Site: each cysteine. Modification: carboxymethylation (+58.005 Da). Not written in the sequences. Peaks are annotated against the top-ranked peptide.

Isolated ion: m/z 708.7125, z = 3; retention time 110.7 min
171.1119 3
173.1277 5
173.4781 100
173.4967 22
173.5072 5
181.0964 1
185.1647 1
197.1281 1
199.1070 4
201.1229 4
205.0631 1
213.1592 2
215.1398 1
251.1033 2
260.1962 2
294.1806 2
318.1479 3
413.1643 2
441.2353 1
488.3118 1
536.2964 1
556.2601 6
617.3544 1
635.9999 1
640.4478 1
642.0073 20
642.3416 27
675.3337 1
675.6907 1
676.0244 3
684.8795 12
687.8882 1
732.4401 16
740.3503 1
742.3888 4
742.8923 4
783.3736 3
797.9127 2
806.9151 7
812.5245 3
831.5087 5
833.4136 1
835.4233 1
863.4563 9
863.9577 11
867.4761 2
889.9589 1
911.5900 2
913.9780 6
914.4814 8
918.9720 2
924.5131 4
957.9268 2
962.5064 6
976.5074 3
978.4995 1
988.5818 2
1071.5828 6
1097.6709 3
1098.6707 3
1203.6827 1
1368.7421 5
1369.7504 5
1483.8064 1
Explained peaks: y17+++ isotope = 642.34, y17+++ = 642.01, y12++ = 684.88, y15++ isotope = 863.96, y15++ = 863.46, y16++ isotope = 914.48, y14++ = 806.92, y9+ = 1071.58, y17++ = 962.51, y16++ = 913.98, int PTIED = 556.26, y12+ isotope = 1369.75, y12+ = 1368.74, a2+ = 173.13, y8+ = 924.51, b2+ = 201.12, y13++ isotope = 742.89, y13++ = 742.39, y18+++ isotope = 676.02, y14-H2O++ = 797.91, y2+ = 260.20, y9++ = 536.30, b8-H2O+ = 835.42, y4+ = 488.31, y5+ = 617.35, y18+++ = 675.69, int PTIE = 441.24
Putative peptide: VTPTIEDPSIFGHIEEVLK
Confidence: high
Lower-ranked matches: n/a
Modifications: none
Chemical formula: C97H154N22O31
Calculated monoisotopic mass: 2123.1150 Da
Precursor mass error: +0.3 ppm
Observed mass: 2123.116 Da
Residues the ladder does not order: P8-I10, G12-I14, E16-V17, L18-K19

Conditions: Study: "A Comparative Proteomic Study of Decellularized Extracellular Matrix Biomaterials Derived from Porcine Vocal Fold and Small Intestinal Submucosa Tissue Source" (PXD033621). The biological material was derived from Sus scrofa. Experimental condition: material: vocal fold; treatment: native (not decellularized). Protease: trypsin. The mass spectrometer was Orbitrap Fusion.